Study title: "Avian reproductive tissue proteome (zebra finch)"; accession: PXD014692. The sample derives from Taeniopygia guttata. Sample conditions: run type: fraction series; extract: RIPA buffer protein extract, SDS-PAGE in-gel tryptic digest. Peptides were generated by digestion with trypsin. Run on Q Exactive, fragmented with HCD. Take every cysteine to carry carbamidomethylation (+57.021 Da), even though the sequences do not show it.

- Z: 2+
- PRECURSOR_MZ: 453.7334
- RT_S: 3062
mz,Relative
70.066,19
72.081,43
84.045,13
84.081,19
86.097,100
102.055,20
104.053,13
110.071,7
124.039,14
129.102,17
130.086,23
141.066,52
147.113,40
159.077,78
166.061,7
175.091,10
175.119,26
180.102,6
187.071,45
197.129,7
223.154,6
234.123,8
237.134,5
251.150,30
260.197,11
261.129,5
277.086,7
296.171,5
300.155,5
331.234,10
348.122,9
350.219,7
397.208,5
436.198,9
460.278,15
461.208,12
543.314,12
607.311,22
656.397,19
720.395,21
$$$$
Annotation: 86.097 imm(L/I), 159.077 a2, 187.071 b2, 147.113 y1, 130.086 y1-NH3, 607.311 y5, 720.395 y6, 102.055 imm(E), 84.081 imm(K-NH3), 656.397 y6-CH4SO, 129.102 y1-H2O, 460.278 y4, 104.053 imm(M), 84.045 imm(E-H2O), 543.314 y5-CH4SO, 461.208 internal-LM[Oxidation]EA, 260.197 y2, 331.234 y3, 348.122 internal-M[Oxidation]EA, 277.086 internal-M[Oxidation]E, 261.129 internal-LM[Oxidation], 300.155 b3
Ranked matches:
  GELM[Oxidation]EAIK (confidence 0.99)
Modified residues: oxidation on M4
Precursor mass error: -0.6 ppm
Matched intensity: 66%
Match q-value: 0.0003
Stretches of unproven order: G1-E2